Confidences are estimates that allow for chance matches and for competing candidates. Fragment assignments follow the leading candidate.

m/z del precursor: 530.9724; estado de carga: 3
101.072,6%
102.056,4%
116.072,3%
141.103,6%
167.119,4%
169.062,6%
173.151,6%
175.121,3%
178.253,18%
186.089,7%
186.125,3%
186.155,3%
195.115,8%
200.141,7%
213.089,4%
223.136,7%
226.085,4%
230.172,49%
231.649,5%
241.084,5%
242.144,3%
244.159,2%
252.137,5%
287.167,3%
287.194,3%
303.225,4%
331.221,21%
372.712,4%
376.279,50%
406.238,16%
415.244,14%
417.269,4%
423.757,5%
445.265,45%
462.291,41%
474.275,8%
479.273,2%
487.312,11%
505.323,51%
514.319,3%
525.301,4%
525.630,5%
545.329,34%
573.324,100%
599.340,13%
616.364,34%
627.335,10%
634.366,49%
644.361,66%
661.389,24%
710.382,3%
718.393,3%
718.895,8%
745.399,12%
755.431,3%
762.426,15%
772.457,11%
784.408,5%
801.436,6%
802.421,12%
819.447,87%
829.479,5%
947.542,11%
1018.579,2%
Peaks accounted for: 376.279 is y1+ +K[TMT6plex] | 505.323 is y2+ +E | 634.366 is y3+ +E | 762.426 is y4+ +Q | 819.447 is y5+ +G | 772.457 is b5+ | 829.479 is b6+ +G | 415.244 is b6++ | 479.273 is b7++ +Q | 487.312 is y2-H2O+ | 244.159 is y2-H2O++ | 745.399 is y4-NH3+ | 372.712 is y4-H2O++ | 801.436 is y5-H2O+ | 802.421 is y5-NH3+ | 755.431 is b5-NH3+ | 406.238 is b6-H2O++ | 525.301 is precursor-NH3+++ | 101.072 is immonium Q | 102.056 is immonium E | 230.172 is tag ion
Assignment: TNQAK[TMT6plex]GQEEK[TMT6plex] (prob. 99%)
Modified residues: a TMT 6/10/11-plex tag on K5 and a TMT 6/10/11-plex tag on K10 | Chemical formula: C61[13C]8H117N17[15N]2O23 | Precursor mass error: +11.0 ppm | Matched intensity: 42% | Bond coverage: 5 of 9 | Source protein: Rubrerythrin (Dhaf_2235, B8FSQ7) | Protein's organism: Desulfitobacterium hafniense | Neutral mass: 1589.895 Da

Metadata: Sample: Desulfitobacterium hafniense DCB-2. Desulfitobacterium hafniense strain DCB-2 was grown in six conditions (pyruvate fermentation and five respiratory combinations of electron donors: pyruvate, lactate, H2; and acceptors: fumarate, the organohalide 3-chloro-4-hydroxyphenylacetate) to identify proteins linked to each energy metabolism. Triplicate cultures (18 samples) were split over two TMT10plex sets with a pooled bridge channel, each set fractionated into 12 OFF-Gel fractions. The protease here was trypsin. The instrument in this experiment was Orbitrap Fusion Lumos; ions were fragmented by HCD.